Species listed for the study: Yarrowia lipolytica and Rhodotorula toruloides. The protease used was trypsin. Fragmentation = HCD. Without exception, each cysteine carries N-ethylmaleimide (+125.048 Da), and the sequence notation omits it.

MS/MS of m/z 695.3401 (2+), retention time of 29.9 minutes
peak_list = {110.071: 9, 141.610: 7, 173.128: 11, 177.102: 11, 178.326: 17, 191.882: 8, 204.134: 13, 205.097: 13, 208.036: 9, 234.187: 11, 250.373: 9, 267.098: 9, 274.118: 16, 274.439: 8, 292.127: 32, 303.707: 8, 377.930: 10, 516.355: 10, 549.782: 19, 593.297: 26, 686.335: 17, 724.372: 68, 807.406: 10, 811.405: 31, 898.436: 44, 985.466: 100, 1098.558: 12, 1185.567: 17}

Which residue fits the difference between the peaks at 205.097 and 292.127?
Taking the difference yields 87.030, in agreement with serine (S), residue mass 87.032.

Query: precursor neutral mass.
The neutral mass is 1388.666 Da, from (m/z − 1.00728) × 2.

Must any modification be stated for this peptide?
No, nothing to report.

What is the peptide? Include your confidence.
GFSISSSPASHQGK
Match confidence: high

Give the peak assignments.
- y2+, 204.134
- y7+, 724.372
- y8+, 811.405
- y9+, 898.436
- y10+, 985.466
- y11+, 1098.558
- y11++, 549.782
- y12+, 1185.567
- y12++, 593.297
- b2+, 205.097
- b3+, 292.127
- b3-H2O+, 274.118
- a2+, 177.102
- p-H2O++, 686.335
- imm. H, 110.071

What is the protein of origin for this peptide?
NADPH-dependent diflavin oxidoreductase 1 (TAH18, A0A511KMC4, Rhodotorula toruloides), residues 400 to 413 (shared; other genes: 1).